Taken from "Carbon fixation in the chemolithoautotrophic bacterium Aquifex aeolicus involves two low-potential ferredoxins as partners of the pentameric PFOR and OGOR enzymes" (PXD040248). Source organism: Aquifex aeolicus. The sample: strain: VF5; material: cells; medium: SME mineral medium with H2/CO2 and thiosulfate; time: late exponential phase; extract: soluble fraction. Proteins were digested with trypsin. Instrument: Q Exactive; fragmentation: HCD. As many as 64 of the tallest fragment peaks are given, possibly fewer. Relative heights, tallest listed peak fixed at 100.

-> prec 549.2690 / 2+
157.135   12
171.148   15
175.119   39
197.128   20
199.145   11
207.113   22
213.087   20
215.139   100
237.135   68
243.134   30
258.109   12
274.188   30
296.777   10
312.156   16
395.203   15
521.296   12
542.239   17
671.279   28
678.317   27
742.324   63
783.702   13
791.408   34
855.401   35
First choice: EILAEM[+15.9949]GYR (99%)
PTMs: oxidation on M6
Elemental formula: C47H76N12O16S
Precursor mass error: +1.0 ppm
Bond coverage: 6 of 8
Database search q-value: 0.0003
Protein: Glutamate synthase [NADPH] large chain (gltB, O67512)
Organism: Aquifex aeolicus
Order not shown by the fragments: E1-I2, G7-Y8
Labelled peaks:
175.12,y1
215.14,a2
243.13,b2
395.20,y3
542.24,y4
671.28,y5
678.32,y6-CH4SO
742.32,y6
791.41,y7-CH4SO
855.40,y7